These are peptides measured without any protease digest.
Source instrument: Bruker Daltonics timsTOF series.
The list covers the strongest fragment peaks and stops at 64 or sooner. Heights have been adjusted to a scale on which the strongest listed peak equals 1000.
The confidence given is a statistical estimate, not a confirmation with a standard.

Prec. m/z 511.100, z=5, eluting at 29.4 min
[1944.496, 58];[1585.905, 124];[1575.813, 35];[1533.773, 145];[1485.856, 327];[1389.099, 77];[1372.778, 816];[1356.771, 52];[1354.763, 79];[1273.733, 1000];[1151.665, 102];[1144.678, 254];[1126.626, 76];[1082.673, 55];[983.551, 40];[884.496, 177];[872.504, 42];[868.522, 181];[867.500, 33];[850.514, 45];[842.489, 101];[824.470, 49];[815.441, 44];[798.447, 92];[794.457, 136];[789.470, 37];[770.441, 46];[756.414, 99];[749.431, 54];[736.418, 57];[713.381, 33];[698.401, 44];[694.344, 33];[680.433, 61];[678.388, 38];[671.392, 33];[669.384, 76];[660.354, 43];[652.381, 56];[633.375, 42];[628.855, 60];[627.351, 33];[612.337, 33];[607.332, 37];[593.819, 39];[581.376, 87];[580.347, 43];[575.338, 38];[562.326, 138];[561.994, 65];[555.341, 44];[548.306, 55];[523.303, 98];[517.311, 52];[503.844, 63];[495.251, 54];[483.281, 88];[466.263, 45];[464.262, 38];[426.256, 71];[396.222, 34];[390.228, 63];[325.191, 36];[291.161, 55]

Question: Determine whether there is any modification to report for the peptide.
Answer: None.

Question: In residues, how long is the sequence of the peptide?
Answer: It contains 24 residues.

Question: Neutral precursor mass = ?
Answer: The m/z less the proton mass (1.00728), all multiplied by 5, is 2550.464 Da.

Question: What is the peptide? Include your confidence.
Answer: KKVPQVSTPTLVEVSRNLGKVGSK (high)

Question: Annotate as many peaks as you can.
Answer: y3 291.16, y4 390.23, b8-NH3++ 426.26, b9++ 483.28, y10++ 523.30, y16+++ 561.99, y6 575.34, b5 581.38, y12-NH3++ 628.86, y7-NH3 671.39, y13-NH3++ 678.39, b6 680.43, b7-H2O 749.43, y16++ 842.49, b8-H2O 850.51, b8 868.52, y17-NH3++ 884.50, y11-H2O 1126.63, y11 1144.68, y12 1273.73, y13-H2O 1354.76, y13 1372.78, y14 1485.86

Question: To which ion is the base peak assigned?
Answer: At m/z 1273.733 the ion is y12, which denotes the last 12 residues (EVSRNLGKVGSK), charge 1+.